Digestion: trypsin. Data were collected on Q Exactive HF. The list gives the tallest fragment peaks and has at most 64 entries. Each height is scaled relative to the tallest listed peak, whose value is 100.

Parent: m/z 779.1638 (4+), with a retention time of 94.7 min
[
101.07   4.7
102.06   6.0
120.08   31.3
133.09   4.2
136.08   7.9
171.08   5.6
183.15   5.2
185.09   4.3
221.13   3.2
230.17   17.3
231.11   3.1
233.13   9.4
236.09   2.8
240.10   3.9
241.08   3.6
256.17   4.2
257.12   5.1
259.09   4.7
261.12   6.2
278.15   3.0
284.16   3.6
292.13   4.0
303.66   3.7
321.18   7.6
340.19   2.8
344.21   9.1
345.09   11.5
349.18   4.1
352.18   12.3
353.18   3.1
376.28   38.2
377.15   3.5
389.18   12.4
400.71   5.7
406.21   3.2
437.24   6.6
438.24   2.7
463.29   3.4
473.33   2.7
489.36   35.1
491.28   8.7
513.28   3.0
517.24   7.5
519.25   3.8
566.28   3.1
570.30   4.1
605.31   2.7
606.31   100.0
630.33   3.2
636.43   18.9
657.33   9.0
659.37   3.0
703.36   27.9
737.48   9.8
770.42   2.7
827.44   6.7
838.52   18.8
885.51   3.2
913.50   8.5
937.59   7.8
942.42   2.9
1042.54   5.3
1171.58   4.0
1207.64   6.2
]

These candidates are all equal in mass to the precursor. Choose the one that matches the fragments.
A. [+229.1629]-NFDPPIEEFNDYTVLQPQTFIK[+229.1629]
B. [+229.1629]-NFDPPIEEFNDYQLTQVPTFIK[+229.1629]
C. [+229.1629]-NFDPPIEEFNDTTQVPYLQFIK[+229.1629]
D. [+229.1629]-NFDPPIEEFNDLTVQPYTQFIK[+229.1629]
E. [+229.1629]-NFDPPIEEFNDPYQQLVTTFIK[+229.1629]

E, which is [+229.1629]-NFDPPIEEFNDPYQQLVTTFIK[+229.1629].

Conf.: 99%
Annotation: b3 = 606.31, y1 = 376.28, y2 = 489.36, immonium F = 120.08, b4 = 703.36, y3 = 636.43, y5 = 838.52, whole tag = 230.17, internal-PYQ = 389.18, y4 = 737.48, internal-PY-CO = 233.13, b1 = 344.21, b2 = 491.28, b6 = 913.50, immonium Y = 136.08, y6 = 937.59, internal-PYQQ = 517.24, internal-PPIE = 437.24, internal-PY = 261.12, immonium E = 102.06, b7 = 1042.54, internal-QQ = 257.12, internal-EE = 259.09, immonium Q = 101.07, b8 = 1171.58, internal-YQ = 292.13, internal-IEEF = 519.25, internal-EE-H2O = 241.08, internal-FND = 377.15, a2 = 463.29, internal-PYQQL = 630.33, a6 = 885.51, internal-PPIEE = 566.28, internal-PIE = 340.19